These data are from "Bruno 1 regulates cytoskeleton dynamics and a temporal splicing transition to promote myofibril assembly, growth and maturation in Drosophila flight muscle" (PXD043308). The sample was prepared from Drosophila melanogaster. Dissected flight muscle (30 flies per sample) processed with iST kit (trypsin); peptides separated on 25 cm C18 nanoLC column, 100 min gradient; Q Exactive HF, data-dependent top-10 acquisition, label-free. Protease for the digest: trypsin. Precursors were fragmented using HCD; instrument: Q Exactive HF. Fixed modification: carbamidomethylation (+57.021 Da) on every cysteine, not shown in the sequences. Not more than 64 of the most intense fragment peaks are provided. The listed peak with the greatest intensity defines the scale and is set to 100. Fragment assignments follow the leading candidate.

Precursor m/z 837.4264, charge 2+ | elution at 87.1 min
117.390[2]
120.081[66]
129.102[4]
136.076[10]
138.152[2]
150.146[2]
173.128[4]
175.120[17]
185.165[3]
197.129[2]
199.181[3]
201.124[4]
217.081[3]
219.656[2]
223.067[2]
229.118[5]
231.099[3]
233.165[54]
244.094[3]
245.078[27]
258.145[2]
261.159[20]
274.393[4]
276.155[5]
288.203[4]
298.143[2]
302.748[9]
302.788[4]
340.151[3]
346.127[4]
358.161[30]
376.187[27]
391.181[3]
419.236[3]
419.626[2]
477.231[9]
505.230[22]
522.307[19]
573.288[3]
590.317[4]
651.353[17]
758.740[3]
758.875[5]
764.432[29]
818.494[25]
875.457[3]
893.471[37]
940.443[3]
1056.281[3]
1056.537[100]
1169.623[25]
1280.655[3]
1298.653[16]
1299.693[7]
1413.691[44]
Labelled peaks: y1 +R = 175.120, y2 +L = 288.203, y4 +SF = 522.307, y5 +E = 651.353, y6 +L = 764.432, y7 +E = 893.471, y8 +Y = 1056.537, y9 +I = 1169.623, y10 +E = 1298.653, y11 +D = 1413.691, b2 +FL = 261.159, b3 +D = 376.187, b4 +E = 505.230, y7-H2O = 875.457, y10-H2O = 1280.655, a2 = 233.165, LD-CO internal = 201.124, ES internal = 217.081, LD internal = 229.118, DE internal = 245.078, LDE-H2O internal = 340.151, LDE internal = 358.161, immonium F = 120.081, immonium Y = 136.076
Leading candidate: FLDEIYELESFLR
Est. probability: 0.99
Also possible: -
Mods: none; Formula: C79H116N16O24; Calculated monoisotopic mass: 1672.8348 Da; Mass error: +2.0 ppm; Bond coverage: 10 of 12; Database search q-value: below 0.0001; Source protein: CDK5RAP3 protein homolog (CG30291, Q95SK3); Measured neutral mass: 1672.838 Da